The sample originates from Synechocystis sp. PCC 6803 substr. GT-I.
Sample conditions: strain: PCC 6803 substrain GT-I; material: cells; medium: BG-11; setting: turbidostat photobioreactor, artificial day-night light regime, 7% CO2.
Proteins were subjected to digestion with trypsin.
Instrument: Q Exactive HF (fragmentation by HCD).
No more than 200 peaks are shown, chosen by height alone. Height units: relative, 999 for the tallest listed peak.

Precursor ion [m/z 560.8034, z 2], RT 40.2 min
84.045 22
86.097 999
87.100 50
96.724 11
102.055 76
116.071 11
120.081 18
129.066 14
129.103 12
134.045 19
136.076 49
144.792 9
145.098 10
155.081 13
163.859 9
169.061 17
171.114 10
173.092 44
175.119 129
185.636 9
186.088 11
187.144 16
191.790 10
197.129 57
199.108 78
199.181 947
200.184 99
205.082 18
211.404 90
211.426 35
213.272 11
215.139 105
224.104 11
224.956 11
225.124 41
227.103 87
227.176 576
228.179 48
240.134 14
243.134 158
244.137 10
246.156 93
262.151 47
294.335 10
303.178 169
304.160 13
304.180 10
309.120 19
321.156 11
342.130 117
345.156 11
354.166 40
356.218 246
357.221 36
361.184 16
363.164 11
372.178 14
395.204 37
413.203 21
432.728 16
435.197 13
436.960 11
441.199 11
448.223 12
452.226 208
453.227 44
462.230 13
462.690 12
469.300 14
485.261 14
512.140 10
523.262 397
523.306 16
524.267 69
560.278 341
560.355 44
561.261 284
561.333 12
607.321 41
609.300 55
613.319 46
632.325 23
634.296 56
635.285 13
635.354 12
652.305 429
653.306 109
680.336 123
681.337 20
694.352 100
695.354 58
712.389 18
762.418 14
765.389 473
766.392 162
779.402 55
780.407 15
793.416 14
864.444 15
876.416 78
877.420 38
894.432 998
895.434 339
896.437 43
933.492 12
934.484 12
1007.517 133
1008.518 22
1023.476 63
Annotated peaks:
immonium E-H2O 84.045
immonium L/I 86.097
immonium L/I isotope 87.100
immonium E 102.055
internal AG 129.066
immonium Y 136.076
y1 175.119
internal AGG 186.088
a2 199.181
a2 isotope 200.184
internal LE-CO 215.139
internal LE-H2O 225.124
b2 227.176
b2 isotope 228.179
internal LE 243.134
internal LE isotope 244.137
y2-NH3 321.156
internal ELE-H2O 354.166
b3 356.218
b3 isotope 357.221
internal ELE 372.178
y3 395.204
y4-NH3 435.197
y4 452.226
y4 isotope 453.227
b4 469.300
internal LELE 485.261
y5 523.262
y5 isotope 524.267
y6-H2O 634.296
y6 652.305
y6 isotope 653.306
y7 765.389
y7 isotope 766.392
y8-H2O 876.416
y8-H2O isotope 877.420
y8 894.432
y8 isotope 895.434
y8 2nd isotope 896.437
y9 1007.517
y9 isotope 1008.518
Assignment: LLELEAGGYR - 99%
Calculated monoisotopic mass: 1119.5924 Da; Bond coverage: 8 of 9; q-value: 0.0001; Protein match: Formate-dependent phosphoribosylglycinamide formyltransferase (purT, Q55336); Species: Synechocystis sp.; Order not shown by the fragments: G8-Y9